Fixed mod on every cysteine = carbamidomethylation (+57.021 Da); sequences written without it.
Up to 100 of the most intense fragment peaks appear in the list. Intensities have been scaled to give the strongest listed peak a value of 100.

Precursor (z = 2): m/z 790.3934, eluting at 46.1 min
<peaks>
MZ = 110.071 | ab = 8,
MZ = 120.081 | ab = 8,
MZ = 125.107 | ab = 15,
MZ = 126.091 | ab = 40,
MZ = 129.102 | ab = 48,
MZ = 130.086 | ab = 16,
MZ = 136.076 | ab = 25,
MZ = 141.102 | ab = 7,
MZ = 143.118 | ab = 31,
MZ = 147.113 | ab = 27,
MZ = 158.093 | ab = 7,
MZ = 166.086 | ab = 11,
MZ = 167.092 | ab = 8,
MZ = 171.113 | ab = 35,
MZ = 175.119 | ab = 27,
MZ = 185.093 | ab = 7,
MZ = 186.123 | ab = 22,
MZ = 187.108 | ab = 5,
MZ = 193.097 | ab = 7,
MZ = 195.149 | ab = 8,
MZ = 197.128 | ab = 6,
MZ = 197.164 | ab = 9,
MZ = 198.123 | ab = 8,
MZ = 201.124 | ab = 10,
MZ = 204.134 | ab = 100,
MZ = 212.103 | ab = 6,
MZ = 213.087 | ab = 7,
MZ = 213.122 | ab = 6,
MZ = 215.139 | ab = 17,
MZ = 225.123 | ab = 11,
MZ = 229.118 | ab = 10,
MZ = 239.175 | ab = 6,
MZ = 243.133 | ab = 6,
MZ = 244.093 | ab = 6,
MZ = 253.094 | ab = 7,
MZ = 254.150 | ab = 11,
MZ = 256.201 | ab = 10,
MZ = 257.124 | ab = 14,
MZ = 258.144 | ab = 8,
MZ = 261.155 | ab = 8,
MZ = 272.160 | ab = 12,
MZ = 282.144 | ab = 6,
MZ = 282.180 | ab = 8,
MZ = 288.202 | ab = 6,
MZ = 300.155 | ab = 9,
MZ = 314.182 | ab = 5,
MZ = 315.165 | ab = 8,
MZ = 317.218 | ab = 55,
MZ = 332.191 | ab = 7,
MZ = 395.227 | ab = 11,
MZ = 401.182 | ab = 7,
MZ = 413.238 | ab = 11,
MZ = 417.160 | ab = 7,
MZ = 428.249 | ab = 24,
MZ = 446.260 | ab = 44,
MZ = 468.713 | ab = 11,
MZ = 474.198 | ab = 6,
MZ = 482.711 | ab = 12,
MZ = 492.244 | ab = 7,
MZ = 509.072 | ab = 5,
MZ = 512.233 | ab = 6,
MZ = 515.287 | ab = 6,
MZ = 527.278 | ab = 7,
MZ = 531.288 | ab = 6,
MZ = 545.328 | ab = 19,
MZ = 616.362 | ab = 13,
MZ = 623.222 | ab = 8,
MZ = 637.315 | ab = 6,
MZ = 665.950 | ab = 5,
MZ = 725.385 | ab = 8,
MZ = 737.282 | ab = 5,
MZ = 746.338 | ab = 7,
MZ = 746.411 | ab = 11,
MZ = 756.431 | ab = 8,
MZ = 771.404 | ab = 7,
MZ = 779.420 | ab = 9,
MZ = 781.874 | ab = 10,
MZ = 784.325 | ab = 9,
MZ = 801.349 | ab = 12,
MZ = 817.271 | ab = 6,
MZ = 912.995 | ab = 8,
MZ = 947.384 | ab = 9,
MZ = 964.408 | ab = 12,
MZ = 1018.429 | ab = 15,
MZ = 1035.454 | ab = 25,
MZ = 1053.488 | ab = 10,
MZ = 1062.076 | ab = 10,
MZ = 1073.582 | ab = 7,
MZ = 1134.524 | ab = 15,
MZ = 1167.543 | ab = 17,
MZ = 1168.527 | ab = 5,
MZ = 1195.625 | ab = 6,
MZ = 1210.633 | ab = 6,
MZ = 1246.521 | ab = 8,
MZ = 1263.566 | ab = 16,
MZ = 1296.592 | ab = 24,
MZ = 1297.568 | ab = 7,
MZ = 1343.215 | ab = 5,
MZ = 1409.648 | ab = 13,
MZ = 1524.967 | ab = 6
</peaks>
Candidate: (ac)-KLENCNYAVELGK - 0.50; alternatively (ac)-KIENCNYAVELGK - 0.50
Mass alone cannot separate the I and L versions.
Peak labels, assuming the first: y1 147.113 | y2 204.134 | y3 317.218 | y4 446.260 | y5 545.328 | y6 616.362 | y7 779.420 | y9 1053.488 | y10 1167.543 | y11 1296.592 | y12 1409.648 | b1 171.113 | b3 413.238 | b4 527.278 | b6 801.349 | b6++ 401.182 | b7 964.408 | b7++ 482.711 | b8 1035.454 | b9 1134.524 | b10 1263.566 | y1-H2O 129.102 | y1-NH3 130.086 | y2-H2O 186.123 | y2-NH3 187.108 | y4-H2O 428.249 | b3-H2O 395.227 | b6-NH3 784.325 | b7-NH3 947.384 | b7-NH3++ 474.198 | b8-NH3 1018.429 | b10-NH3 1246.521 | a1 143.118 | a2 256.201 | precursor-NH3++ 781.874 | internal VE-CO 201.124 | internal LE-CO 215.139 | internal LE-H2O 225.123 | internal VE 229.118 | internal LE 243.133 | internal EN 244.093 | internal AVE-H2O 282.144 | internal AVE 300.155 | imm(Y) 136.076

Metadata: Derived from Homo sapiens. Conditions of this sample: clinical group: histologically normal; time: adult; material: B cells; extract: SDS-PAGE gel protein fractionation; method: gel fractionation, LTQ Orbitrap Elite; fraction: 15. Protease for the digest: trypsin. The fragmentation method was HCD.